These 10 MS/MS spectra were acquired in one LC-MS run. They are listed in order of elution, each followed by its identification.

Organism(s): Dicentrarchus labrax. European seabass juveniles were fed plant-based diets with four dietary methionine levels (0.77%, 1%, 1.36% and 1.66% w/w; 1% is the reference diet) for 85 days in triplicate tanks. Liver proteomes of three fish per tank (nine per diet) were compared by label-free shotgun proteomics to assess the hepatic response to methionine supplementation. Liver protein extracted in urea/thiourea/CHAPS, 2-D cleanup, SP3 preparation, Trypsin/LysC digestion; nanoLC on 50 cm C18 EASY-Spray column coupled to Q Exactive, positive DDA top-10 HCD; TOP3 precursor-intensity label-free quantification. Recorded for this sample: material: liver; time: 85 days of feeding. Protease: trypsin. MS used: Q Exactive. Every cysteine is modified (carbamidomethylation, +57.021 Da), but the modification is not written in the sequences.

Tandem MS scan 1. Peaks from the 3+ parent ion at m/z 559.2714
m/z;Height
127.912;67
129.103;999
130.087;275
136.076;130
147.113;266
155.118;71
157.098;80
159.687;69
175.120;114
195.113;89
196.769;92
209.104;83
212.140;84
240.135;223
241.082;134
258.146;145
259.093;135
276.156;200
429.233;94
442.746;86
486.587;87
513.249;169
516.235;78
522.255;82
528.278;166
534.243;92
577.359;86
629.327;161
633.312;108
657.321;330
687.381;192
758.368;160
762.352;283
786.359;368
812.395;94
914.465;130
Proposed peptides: {"RLEEEEKEVEEEK": "99%"}
Error: -1.5 ppm; Intensity explained: 71%; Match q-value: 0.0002; Residues the ladder does not order: R1-E4
Ion assignments: 147.113 is y1+; 276.156 is y2+; 534.243 is y4+; 633.312 is y5+; 762.352 is y6+; 528.278 is b4+; 657.321 is b5+; 786.359 is b6+; 914.465 is b7+; 522.255 is b8++; 129.103 is y1-H2O+; 130.087 is y1-NH3+; 258.146 is y2-H2O+; 516.235 is y4-H2O+; 513.249 is b8-H2O++; 629.327 is a5+; 758.368 is a6+; 241.082 is int(EE-H2O); 259.093 is int(EE)

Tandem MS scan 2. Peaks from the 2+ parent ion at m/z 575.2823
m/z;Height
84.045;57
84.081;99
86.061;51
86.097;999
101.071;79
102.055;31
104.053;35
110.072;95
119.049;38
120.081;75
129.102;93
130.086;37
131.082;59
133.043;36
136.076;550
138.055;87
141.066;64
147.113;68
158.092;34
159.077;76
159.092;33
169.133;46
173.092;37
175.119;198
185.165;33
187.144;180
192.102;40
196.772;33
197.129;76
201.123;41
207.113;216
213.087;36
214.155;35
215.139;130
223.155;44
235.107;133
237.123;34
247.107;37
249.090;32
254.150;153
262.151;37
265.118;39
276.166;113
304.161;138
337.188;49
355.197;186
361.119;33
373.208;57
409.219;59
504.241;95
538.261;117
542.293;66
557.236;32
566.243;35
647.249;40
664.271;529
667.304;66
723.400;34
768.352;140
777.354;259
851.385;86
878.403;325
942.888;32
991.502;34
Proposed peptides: {"GTITICAEER": "99%"}
Error: +0.4 ppm; Intensity explained: 57%; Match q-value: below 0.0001; Residues the ladder does not order: G1-T2, A7-E8
Ion assignments: 175.119 is y1+; 304.161 is y2+; 504.241 is y4+; 664.271 is y5+; 777.354 is y6+; 878.403 is y7+; 159.077 is b2+; 373.208 is b4+; 158.092 is y1-NH3+; 647.249 is y5-NH3+; 538.261 is y9-NH3++; 141.066 is b2-H2O+; 254.150 is b3-H2O+; 355.197 is b4-H2O+; 131.082 is a2+; 187.144 is int(TI-CO); 197.129 is int(TI-H2O); 215.139 is int(TI); 361.119 is int(CAE); 84.045 is immonium E-H2O; 86.097 is immonium L/I; 102.055 is immonium E; 133.043 is immonium C(cam)

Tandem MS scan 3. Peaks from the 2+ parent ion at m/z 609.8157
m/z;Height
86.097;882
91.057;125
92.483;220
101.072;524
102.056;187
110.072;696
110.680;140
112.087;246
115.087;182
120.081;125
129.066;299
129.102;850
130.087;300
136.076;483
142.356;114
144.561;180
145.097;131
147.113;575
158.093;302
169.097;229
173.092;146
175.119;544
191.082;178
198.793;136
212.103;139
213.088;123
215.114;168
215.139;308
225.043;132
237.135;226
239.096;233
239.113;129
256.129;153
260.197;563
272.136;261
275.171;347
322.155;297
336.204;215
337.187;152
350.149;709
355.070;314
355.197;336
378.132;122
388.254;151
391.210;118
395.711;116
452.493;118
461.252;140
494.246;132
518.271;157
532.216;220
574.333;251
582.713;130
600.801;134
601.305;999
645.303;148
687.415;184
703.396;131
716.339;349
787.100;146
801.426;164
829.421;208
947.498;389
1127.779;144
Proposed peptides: {"RDMELAIASGR": "99%"}
Error: -1.5 ppm; Intensity explained: 33%; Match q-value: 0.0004; Residues the ladder does not order: R1-D2, M3-E4, A8-S9
Ion assignments: 175.119 is y1+; 574.333 is y6+; 687.415 is y7+; 947.498 is y9+; 272.136 is b2+; 532.216 is b4+; 645.303 is b5+; 716.339 is b6+; 829.421 is b7+; 494.246 is b9++; 158.093 is y1-NH3+; 215.114 is y2-NH3+; 801.426 is a7+; 601.305 is parent-NH3++; 86.097 is immonium L/I; 102.056 is immonium E; 112.087 is immonium R-NH3

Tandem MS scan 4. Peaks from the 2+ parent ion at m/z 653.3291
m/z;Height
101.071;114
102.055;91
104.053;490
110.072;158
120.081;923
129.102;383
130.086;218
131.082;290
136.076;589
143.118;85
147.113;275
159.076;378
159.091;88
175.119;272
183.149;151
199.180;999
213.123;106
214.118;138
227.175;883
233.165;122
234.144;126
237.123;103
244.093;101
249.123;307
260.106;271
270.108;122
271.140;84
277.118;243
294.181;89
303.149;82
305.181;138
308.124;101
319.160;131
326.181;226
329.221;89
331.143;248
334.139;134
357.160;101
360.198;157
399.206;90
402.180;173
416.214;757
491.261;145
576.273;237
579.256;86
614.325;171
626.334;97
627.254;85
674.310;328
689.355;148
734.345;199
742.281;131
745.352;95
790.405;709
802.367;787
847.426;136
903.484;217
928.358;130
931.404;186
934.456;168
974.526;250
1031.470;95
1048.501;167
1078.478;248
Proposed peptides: {"SAVNSINEWASK": "90%"}
Error: +5.8 ppm; Intensity explained: 19%; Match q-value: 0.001; Residues the ladder does not order: S1-A2, N7-E8
Ion assignments: 147.113 is y1+; 234.144 is y2+; 305.181 is y3+; 491.261 is y4+; 734.345 is y6+; 847.426 is y7+; 934.456 is y8+; 1048.501 is y9+; 159.076 is b2+; 129.102 is y1-H2O+; 130.086 is y1-NH3+; 1031.470 is y9-NH3+; 131.082 is a2+; 102.055 is immonium E; 159.091 is immonium W

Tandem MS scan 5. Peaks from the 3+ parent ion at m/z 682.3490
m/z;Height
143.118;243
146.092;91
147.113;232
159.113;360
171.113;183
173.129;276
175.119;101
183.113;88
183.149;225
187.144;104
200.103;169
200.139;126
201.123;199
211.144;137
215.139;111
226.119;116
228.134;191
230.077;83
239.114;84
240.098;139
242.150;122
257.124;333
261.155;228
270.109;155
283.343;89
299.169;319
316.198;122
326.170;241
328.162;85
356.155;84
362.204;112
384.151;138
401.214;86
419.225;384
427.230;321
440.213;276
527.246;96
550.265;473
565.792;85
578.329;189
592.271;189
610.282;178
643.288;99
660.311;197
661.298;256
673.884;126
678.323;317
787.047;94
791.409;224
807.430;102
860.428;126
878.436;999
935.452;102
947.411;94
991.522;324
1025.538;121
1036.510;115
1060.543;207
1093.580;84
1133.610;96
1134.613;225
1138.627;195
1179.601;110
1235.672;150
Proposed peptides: {"VAQQPLDNSTISLQMGTNK": "99%"}
Error: -0.4 ppm; Intensity explained: 67%; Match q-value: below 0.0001; Residues the ladder does not order: V1-A2, P5-N8, S9-T10
Ion assignments: 147.113 is y1+; 261.155 is y2+; 362.204 is y3+; 419.225 is y4+; 550.265 is y5+; 678.323 is y6+; 791.409 is y7+; 878.436 is y8+; 991.522 is y9+; 1179.601 is y11+; 171.113 is b2+; 299.169 is b3+; 427.230 is b4+; 401.214 is y4-H2O+; 660.311 is y6-H2O+; 661.298 is y6-NH3+; 860.428 is y8-H2O+; 935.452 is b9-H2O+; 1036.510 is b10-H2O+; 143.118 is a2+; 173.129 is int(IS-CO); 183.113 is int(IS-H2O); 183.149 is int(PL-CO); 187.144 is int(TI-CO); 200.103 is int(AQ); 201.123 is int(IS); 211.144 is int(PL); 215.139 is int(TI); 226.119 is int(QP); 230.077 is int(DN); 242.150 is int(LQ); 257.124 is int(QQ); 326.170 is int(PLD); 328.162 is int(AQQ); 440.213 is int(PLDN); 527.246 is int(PLDNS)

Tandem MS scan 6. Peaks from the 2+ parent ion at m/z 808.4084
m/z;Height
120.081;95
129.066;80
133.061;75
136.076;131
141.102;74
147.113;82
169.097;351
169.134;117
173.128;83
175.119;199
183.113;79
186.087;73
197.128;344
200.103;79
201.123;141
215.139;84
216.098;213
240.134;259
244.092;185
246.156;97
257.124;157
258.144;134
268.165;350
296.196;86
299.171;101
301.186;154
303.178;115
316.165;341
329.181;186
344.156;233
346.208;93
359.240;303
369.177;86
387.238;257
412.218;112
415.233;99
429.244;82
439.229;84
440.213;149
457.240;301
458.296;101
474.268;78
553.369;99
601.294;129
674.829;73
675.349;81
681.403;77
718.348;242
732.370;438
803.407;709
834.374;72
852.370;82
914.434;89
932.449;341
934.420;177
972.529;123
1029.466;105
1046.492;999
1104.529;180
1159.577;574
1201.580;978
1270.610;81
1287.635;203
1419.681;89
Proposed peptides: {"VPAFPGLTDANTEQR": "99%"}
Error: +1.3 ppm; Intensity explained: 31%; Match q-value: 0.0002; Residues the ladder does not order: V1-P2, G6-L7, T8-D9, A10-E13
Ion assignments: 175.119 is y1+; 303.178 is y2+; 718.348 is y6+; 934.420 is y8+; 1104.529 is y10+; 1201.580 is y11+; 601.294 is y11++; 674.829 is y12++; 1419.681 is y13+; 197.128 is b2+; 268.165 is b3+; 415.233 is b4+; 169.134 is a2+; 387.238 is a4+; 316.165 is int(PAF); 120.081 is immonium F

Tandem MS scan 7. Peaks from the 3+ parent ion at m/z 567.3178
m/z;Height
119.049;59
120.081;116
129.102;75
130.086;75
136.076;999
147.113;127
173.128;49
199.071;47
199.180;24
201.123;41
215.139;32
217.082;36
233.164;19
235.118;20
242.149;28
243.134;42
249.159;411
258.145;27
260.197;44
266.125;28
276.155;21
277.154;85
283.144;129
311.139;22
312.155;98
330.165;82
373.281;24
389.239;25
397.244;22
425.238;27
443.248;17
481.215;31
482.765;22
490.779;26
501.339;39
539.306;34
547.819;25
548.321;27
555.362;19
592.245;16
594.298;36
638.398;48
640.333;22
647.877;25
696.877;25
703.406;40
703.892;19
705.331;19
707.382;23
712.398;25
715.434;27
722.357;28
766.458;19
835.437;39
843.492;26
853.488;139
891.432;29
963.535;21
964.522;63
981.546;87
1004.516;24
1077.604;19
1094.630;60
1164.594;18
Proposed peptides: {"YLESLLQSQHQLIK": "99%"}
Error: +0.6 ppm; Intensity explained: 76%; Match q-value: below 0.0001; Residues the ladder does not order: Y1-L2, S4-L5
Ion assignments: 147.113 is y1+; 260.197 is y2+; 373.281 is y3+; 501.339 is y4+; 638.398 is y5+; 766.458 is y6+; 853.488 is y7+; 981.546 is y8+; 1094.630 is y9+; 547.819 is y9++; 647.877 is y11++; 712.398 is y12++; 277.154 is b2+; 129.102 is y1-H2O+; 130.086 is y1-NH3+; 963.535 is y8-H2O+; 964.522 is y8-NH3+; 482.765 is y8-NH3++; 1077.604 is y9-NH3+; 539.306 is y9-NH3++; 249.159 is a2+; 173.128 is int(SL-CO); 199.071 is int(ES-H2O); 201.123 is int(SL); 215.139 is int(LE-CO); 217.082 is int(ES); 242.149 is int(LQ); 243.134 is int(LE); 266.125 is int(QH); 312.155 is int(LES-H2O); 330.165 is int(LES); 443.248 is int(LESL); 481.215 is int(QSQH); 136.076 is immonium Y; 548.321 is y9++ isotope

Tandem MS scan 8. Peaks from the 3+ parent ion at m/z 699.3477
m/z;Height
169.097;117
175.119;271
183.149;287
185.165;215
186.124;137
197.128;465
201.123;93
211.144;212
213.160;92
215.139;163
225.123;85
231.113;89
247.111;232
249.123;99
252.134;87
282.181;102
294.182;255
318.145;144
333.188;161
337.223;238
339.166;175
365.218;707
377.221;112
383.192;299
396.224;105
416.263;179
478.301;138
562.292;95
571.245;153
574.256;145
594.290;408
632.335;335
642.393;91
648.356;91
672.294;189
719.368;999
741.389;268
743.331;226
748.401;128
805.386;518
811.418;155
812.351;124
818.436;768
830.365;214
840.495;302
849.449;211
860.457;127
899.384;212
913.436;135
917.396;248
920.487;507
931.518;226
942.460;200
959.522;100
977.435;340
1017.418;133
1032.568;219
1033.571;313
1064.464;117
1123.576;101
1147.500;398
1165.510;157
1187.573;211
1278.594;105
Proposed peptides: {"RDSPDTASSFTLVSSELQR": "99%"}
Error: +1.5 ppm; Intensity explained: 36%; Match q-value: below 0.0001; Residues the ladder does not order: R1-D5, S15-E16, L17-Q18
Ion assignments: 175.119 is y1+; 416.263 is y3+; 632.335 is y5+; 719.368 is y6+; 818.436 is y7+; 931.518 is y8+; 1032.568 is y9+; 571.245 is b5+; 672.294 is b6+; 743.331 is b7+; 830.365 is b8+; 917.396 is b9+; 1064.464 is b10+; 1165.510 is b11+; 1278.594 is b12+; 812.351 is b8-H2O+; 899.384 is b9-H2O+; 1147.500 is b11-H2O+; 574.256 is b11-H2O++

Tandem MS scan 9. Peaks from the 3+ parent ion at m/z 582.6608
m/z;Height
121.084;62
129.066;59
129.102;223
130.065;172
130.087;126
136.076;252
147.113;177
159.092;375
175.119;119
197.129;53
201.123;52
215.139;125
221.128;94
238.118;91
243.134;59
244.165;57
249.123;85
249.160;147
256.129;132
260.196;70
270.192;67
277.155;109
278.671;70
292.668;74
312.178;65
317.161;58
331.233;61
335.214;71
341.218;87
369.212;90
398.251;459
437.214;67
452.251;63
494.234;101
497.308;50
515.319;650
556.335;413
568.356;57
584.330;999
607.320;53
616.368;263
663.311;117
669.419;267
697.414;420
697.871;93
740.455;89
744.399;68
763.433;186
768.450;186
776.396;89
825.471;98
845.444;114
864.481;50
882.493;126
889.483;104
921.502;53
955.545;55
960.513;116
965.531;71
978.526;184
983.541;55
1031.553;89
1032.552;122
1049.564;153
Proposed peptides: {"RLQWIAGGTFTPSALK": "99%"}
Error: -1.1 ppm; Intensity explained: 75%; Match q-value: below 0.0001; Residues the ladder does not order: R1-L2, P12-S13
Ion assignments: 147.113 is y1+; 260.196 is y2+; 331.233 is y3+; 515.319 is y5+; 616.368 is y6+; 763.433 is y7+; 864.481 is y8+; 921.502 is y9+; 978.526 is y10+; 1049.564 is y11+; 270.192 is b2+; 398.251 is b3+; 584.330 is b4+; 292.668 is b4++; 697.414 is b5+; 768.450 is b6+; 825.471 is b7+; 882.493 is b8+; 983.541 is b9+; 129.102 is y1-H2O+; 130.087 is y1-NH3+; 201.123 is y4-NH3++; 497.308 is y5-H2O+; 249.160 is y5-H2O++; 452.251 is y9-H2O++; 960.513 is y10-H2O+; 1031.553 is y11-H2O+; 965.531 is b9-H2O+; 556.335 is a4+; 669.419 is a5+; 740.455 is a6+; 955.545 is a9+; 129.066 is int(AG); 221.128 is int(TF-CO); 238.118 is int(PSA-H2O); 249.123 is int(TF); 256.129 is int(PSA); 369.212 is int(PSAL); 159.092 is immonium W

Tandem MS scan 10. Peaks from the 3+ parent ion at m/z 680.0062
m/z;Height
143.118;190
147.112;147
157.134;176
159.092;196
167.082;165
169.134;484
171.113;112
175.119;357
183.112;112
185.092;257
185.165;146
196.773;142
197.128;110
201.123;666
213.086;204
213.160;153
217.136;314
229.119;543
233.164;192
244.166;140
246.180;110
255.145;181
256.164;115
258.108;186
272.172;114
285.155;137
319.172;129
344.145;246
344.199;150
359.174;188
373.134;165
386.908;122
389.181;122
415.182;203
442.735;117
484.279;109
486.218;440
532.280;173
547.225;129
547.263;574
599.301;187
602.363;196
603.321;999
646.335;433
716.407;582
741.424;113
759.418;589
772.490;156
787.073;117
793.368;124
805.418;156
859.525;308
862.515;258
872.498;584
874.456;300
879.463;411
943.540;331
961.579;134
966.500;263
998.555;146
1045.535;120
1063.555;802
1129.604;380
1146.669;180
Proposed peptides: {"LMNVGPDFTPSYLGNLGSR": "90%"}
Error: -1.1 ppm; Intensity explained: 27%; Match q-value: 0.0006; Residues the ladder does not order: L1-N3, V4-T9, G14-L16, G17-S18
Ion assignments: 175.119 is y1+; 319.172 is y3+; 603.321 is y6+; 716.407 is y7+; 879.463 is y8+; 966.500 is y9+; 1063.555 is y10+; 532.280 is y10++; 359.174 is b3+; 1045.535 is y10-H2O+; 217.136 is a2+; 285.155 is int(LGN)
Another precursor seems to contribute: DIDAAILVGSMPR [z=2] - 229.119 is b2+; 272.172 is y2+; 344.145 is b3+; 415.182 is b4+; 486.218 is b5+; 547.263 is y5+; 599.301 is b6+; 646.335 is y6+; 759.418 is y7+; 872.498 is y8+; 943.540 is y9+; 1129.604 is y11+